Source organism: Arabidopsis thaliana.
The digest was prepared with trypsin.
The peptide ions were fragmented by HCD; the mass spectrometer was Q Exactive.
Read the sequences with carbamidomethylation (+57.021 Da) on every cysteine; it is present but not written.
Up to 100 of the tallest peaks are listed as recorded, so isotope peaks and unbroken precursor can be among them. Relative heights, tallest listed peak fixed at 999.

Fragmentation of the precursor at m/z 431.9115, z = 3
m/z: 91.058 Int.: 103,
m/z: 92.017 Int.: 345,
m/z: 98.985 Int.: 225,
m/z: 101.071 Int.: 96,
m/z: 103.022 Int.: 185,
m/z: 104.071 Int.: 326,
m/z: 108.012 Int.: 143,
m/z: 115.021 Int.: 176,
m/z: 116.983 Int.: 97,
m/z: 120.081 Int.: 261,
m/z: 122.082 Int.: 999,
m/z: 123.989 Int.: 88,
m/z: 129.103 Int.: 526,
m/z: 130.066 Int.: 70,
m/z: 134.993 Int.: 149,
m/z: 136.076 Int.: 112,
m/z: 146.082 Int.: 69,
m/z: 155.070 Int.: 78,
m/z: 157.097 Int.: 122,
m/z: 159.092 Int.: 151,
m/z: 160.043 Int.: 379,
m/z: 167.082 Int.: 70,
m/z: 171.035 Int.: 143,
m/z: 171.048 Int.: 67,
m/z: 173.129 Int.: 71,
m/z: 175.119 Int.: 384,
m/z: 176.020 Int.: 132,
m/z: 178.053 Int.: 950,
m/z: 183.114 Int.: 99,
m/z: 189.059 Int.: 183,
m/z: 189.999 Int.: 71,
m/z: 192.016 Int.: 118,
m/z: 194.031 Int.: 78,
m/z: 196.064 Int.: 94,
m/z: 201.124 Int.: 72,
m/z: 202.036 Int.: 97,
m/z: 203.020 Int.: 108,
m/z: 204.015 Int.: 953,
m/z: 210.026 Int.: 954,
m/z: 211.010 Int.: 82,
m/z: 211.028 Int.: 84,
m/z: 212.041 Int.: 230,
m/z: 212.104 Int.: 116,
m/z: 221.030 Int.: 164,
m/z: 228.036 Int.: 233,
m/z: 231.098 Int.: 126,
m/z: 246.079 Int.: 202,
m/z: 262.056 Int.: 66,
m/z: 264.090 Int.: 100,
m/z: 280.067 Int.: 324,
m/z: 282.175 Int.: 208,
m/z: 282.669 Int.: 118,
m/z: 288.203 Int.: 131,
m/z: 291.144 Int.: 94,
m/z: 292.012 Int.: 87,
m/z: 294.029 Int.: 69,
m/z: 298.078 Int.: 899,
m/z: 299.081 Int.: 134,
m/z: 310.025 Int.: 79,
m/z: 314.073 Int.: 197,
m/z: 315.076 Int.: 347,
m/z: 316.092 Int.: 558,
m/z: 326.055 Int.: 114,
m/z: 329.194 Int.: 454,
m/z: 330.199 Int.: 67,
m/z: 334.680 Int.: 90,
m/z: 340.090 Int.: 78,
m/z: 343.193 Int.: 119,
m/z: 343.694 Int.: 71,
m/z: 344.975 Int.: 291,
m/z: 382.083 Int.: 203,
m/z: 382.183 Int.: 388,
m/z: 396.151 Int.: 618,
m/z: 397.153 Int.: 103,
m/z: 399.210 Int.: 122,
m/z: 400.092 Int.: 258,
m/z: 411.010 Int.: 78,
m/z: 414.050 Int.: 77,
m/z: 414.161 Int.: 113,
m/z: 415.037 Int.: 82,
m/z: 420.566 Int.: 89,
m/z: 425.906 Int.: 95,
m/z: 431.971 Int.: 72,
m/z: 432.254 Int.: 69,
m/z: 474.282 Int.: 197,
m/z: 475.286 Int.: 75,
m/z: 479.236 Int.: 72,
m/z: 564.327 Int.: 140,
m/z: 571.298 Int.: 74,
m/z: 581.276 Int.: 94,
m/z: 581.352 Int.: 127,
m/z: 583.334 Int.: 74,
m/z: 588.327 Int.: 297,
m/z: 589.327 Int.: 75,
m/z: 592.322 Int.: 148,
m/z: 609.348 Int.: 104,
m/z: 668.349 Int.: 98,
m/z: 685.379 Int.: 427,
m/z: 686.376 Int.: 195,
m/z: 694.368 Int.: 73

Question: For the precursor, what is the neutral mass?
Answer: Mass (neutral) 1292.713 Da, computed as (m/z − 1.00728) × 3.

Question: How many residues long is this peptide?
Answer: 10 residues in total.

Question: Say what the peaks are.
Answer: 175.119 (y1) | 288.203 (y2) | 474.282 (y3) | 588.327 (y4) | 685.379 (y5) | 343.193 (y5++) | 583.334 (y9++) | 399.210 (b3) | 609.348 (b5) | 571.298 (y4-NH3) | 668.349 (y5-NH3) | 334.680 (y5-NH3++) | 382.183 (b3-NH3) | 479.236 (b4-NH3) | 592.322 (b5-NH3) | 101.071 (a1) | 581.352 (a5) | 425.906 (p-H2O+++) | 159.092 (immonium W) | 343.694 (y5++ 13C) | 475.286 (y3 13C) | 589.327 (y4 13C) | 686.376 (y5 13C)

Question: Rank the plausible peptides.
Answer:
1. QNRPIPNWIR (prob. 99%)

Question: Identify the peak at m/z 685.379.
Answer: m/z 685.379 is assigned as y5, that is, the last 5 residues (PNWIR), charge 1+.

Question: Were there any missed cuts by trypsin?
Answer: It has none.

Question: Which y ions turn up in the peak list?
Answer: y1, y2, y3, y4, y5 and y9.